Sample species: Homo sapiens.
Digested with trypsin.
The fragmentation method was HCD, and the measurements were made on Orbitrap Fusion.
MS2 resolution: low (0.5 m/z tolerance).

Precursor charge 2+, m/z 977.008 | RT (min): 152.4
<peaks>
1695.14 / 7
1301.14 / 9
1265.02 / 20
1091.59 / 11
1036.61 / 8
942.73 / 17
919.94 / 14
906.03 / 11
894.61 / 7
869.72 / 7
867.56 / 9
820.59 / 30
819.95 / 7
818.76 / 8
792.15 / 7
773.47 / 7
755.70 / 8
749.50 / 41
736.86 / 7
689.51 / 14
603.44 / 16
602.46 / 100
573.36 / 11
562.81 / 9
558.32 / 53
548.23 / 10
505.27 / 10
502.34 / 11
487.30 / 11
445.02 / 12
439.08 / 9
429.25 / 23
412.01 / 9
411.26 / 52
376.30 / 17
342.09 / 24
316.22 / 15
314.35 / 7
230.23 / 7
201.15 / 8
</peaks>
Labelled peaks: 201.15 [a2] | 314.35 [a3] | 342.09 [b3] | 376.30 [y1] | 411.26 [b4-18] | 429.25 [b4] | 487.30 [y2-18] | 505.27 [y2] | 548.23 [a5] | 558.32 [b5-18] | 602.46 [y3] | 603.44 [y3+i] | 689.51 [b6] | 749.50 [y4] | 820.59 [y5] | 1265.02 [y9]
Sequences that fit:
- [+42.0106]-ADLSFIEDTVAFPEK[+229.1629] [99%]
PTMs: acetylation on the N-terminus and a TMT 6/10/11-plex tag on K15; Share of listed intensity explained: 66%; Bond coverage: 8 of 14; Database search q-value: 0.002; Source protein: Carbonic anhydrase-related protein (CA8, P35219); Observed mass: 1952.001 Da; Order not fixed by the main ion series: A1-L3, F5-I6, E7-V10